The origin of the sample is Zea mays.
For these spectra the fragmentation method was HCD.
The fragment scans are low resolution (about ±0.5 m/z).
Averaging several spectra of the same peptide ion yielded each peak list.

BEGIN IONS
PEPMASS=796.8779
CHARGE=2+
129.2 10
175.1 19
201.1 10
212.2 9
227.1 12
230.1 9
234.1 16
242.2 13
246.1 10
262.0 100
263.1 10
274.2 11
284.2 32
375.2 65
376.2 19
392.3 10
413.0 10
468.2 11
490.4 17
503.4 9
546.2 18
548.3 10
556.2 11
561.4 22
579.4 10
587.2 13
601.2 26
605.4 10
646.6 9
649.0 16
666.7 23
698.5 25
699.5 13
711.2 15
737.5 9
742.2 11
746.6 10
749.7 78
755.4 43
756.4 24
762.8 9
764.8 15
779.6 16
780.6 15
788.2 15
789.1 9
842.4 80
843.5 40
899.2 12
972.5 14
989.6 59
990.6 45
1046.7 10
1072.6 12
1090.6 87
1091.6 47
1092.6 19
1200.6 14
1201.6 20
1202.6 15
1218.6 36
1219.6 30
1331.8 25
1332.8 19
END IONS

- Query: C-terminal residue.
  The residue is arginine (R).

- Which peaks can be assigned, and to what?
  175.1 [y(1) +R], 274.2 [y(2) +V], 490.4 [y(4) +DT], 561.4 [y(5) +A], 698.5 [y(6) +H], 755.4 [y(7) +G], 842.4 [y(8) +S], 989.6 [y(9) +F], 1090.6 [y(10) +T], 1218.6 [y(11) +Q], 1331.8 [y(12) +L], 746.6 [y(13)^2 +C(cam)], 262.0 [b(2) +TC(cam)], 503.4 [b(4) +LQ], 972.5 [y(9)-NH3], 1072.6 [y(10)-H2O], 587.2 [b(5)-NH3], 234.1 [a(2)], 375.2 [b(3) or y(3)], 1200.6 [y(11)-H2O or b(11)-H2O], 1201.6 [y(11)-NH3 or b(11)-NH3], 788.2 [prec-H2O^2], 699.5 [y(6) isotope], 756.4 [y(7) isotope], 843.5 [y(8) isotope], 990.6 [y(9) isotope], 1091.6 [y(10) isotope], 1219.6 [y(11) isotope], 1332.8 [y(12) isotope]

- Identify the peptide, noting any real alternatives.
  TC(cam)LQTFSGHADTVR
ID confidence: almost certain, 99%
Next best: -